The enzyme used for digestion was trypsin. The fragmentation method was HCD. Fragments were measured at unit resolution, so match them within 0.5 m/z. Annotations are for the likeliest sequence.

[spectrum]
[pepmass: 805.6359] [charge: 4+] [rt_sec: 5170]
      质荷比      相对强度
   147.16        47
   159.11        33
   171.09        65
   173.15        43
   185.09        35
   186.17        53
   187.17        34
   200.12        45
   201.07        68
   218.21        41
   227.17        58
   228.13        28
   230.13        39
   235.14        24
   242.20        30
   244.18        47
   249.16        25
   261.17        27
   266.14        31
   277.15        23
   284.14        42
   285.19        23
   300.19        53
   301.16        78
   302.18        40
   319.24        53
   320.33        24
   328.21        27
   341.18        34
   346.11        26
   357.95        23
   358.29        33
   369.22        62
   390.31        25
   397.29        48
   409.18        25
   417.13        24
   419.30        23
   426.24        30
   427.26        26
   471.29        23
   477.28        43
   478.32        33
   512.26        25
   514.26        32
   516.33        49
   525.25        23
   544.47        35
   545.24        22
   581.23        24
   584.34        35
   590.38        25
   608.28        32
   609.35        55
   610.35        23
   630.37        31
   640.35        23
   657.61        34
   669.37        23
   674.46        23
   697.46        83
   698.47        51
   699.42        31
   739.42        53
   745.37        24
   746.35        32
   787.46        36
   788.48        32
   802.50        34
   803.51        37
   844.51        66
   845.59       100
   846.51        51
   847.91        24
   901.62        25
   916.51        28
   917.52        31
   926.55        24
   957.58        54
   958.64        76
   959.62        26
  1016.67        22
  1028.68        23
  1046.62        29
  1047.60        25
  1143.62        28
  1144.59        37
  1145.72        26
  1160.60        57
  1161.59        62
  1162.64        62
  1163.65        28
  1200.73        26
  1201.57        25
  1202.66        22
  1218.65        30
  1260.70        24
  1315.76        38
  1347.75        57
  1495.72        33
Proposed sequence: not identified